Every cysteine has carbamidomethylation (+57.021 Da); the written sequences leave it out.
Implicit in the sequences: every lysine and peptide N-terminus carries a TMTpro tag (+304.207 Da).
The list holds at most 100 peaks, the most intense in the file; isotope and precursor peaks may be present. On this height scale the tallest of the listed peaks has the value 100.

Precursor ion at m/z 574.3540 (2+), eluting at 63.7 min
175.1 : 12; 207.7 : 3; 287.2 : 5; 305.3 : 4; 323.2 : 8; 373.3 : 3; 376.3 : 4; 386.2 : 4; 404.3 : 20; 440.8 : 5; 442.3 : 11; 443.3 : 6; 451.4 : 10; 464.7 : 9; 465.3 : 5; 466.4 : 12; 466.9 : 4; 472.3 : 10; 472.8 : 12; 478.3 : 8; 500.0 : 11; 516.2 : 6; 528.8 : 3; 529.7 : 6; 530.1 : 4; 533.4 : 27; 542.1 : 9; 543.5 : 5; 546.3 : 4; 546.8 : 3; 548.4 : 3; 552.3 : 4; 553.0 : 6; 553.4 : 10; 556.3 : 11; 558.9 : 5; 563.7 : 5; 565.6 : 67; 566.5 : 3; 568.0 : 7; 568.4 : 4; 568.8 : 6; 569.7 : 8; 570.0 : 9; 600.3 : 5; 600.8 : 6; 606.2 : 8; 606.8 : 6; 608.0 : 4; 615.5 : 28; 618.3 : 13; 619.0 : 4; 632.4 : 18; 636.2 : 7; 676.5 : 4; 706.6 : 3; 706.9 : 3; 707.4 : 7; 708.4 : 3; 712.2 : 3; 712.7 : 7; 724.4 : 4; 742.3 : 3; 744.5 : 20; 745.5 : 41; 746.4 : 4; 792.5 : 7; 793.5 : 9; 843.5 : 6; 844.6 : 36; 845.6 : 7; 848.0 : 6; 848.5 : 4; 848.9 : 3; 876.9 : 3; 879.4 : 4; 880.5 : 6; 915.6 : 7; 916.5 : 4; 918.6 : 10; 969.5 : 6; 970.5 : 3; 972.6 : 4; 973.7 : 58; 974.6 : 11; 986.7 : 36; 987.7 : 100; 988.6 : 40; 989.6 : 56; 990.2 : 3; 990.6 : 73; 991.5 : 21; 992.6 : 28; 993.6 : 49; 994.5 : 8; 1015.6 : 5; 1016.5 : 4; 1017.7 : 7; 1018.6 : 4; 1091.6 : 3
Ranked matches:
1) VEVLVER, 0.98
Mods: only the fixed ones | Calculated mass: 1146.6933 Da | Explained intensity: 30% | Backbone bonds with an ion: 6 of 6 | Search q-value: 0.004 | Neutral mass: 1146.693 Da
Fragment assignments: 175.1: y1 | 287.2: y2-NH3 | 376.3: a1 | 386.2: y3-NH3 | 404.3: b1 | 533.4: b2 | 565.6: p-H2O(2+) | 615.5: y5 | 632.4: b3 | 744.5: y6 | 745.5: b4 | 746.4: b4+i | 844.6: b5 | 845.6: b5+i | 973.7: b6 | 974.6: b6+i

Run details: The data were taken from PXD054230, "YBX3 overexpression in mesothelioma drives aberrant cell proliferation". The sample was sourced from Homo sapiens. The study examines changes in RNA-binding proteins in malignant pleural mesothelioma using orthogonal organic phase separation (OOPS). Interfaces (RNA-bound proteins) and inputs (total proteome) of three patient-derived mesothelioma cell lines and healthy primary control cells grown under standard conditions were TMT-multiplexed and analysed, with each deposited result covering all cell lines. Experimental condition: material: cultured cells; extract: OOPS interface (RNA-bound proteins); mixed conditions: mesothelioma patient-derived cell lines 7T, 8T, 13T and healthy primary control cells. Peptides were produced with trypsin as the protease. Instrument: Orbitrap Fusion Lumos, CID. Expect fragment mass errors of up to 0.5 m/z.